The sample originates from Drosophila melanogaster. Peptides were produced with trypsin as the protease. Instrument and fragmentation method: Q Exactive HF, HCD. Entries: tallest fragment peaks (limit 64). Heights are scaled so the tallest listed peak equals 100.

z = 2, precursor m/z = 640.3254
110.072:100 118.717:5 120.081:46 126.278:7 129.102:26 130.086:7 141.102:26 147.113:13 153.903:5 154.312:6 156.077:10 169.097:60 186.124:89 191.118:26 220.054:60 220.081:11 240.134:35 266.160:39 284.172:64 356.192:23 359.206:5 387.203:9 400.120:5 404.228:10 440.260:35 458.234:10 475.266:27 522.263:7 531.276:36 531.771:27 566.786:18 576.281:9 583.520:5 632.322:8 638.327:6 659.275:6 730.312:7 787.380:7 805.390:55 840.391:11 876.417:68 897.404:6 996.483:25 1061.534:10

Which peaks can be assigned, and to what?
{"147.113": "y1", "284.172": "y2", "440.260": "y4", "805.390": "y7", "876.417": "y8", "1061.534": "y9", "531.276": "y9(2+)", "566.786": "y10(2+)", "404.228": "b3", "475.266": "b4", "638.327": "b5", "840.391": "b7", "897.404": "b8", "996.483": "b9", "129.102": "y1-H2O", "130.086": "y1-NH3", "266.160": "y2-H2O", "787.380": "y7-H2O", "522.263": "y9-H2O(2+)", "387.203": "b3-NH3", "458.234": "b4-NH3", "191.118": "a2", "110.072": "imm H", "120.081": "imm F"}

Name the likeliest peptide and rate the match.
FAK(cam)AYSDGVHK
Estimated confidence: very likely

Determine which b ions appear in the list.
b3, b4, b5, b7, b8 and b9.